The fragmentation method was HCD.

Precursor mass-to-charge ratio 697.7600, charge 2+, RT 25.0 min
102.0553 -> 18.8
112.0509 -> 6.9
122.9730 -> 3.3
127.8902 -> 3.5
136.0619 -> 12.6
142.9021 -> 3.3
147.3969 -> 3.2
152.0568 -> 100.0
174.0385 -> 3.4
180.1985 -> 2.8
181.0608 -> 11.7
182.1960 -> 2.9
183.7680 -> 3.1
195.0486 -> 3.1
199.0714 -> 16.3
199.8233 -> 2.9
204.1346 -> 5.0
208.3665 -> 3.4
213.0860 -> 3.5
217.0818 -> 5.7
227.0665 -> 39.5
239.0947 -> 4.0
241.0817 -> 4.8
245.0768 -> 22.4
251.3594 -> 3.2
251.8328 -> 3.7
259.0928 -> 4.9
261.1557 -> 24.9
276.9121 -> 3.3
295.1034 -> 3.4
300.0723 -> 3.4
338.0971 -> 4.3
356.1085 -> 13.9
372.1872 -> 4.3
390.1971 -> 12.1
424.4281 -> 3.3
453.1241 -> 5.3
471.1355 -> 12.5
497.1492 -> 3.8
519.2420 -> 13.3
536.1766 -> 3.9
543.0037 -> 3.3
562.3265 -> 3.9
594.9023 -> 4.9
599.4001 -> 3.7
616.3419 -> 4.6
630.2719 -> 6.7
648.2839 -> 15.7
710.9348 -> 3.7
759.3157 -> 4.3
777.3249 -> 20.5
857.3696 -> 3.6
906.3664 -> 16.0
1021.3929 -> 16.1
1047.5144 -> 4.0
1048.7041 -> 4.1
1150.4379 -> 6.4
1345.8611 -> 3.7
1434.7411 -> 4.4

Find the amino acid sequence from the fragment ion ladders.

With m/z 697.7600 and charge 2+, the precursor has a neutral mass of 1393.505 Da.

y series, read from the C-terminus, starting from water plus a proton (19.018):
y2 204.1346: +185.1168 = perhaps G + K (order unknown)
y3 261.1557: +57.0211 = G
y4 390.1971: +129.0414 = E
y5 519.2420: +129.0449 = E
y6 648.2839: +129.0419 = E
y7 777.3249: +129.0410 = E
y8 906.3664: +129.0415 = E
y9 1021.3929: +115.0265 = D
y10 1150.4379: +129.0450 = E
Remaining mass between the last y ion and MH+: 244.07 = perhaps D + E, or M(+15.99) + P (order unknown)

These singly charged ions give only part of the sequence: (244.07 Da)EDEEEEEG(185.1168 Da).

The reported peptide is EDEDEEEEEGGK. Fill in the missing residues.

244.07 Da is ED, whose residues add up to 244.070.
185.1168 Da is GK, whose residues add up to 185.116.
Total: 1393.500 Da calculated, 1393.505 Da from the precursor.

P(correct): 0.99
Explained peaks: 204.13 [y2] | 261.16 [y3] | 390.20 [y4] | 519.24 [y5] | 648.28 [y6] | 777.32 [y7] | 906.37 [y8] | 1021.39 [y9] | 1150.44 [y10] | 245.08 [b2] | 372.19 [y4-18] | 630.27 [y6-18] | 759.32 [y7-18] | 227.07 [b2-18] | 356.11 [b3-18] | 471.14 [b4-18] | 102.06 [a1] | 217.08 [a2] | 241.08 [internal-EE-18] | 259.09 [internal-EE]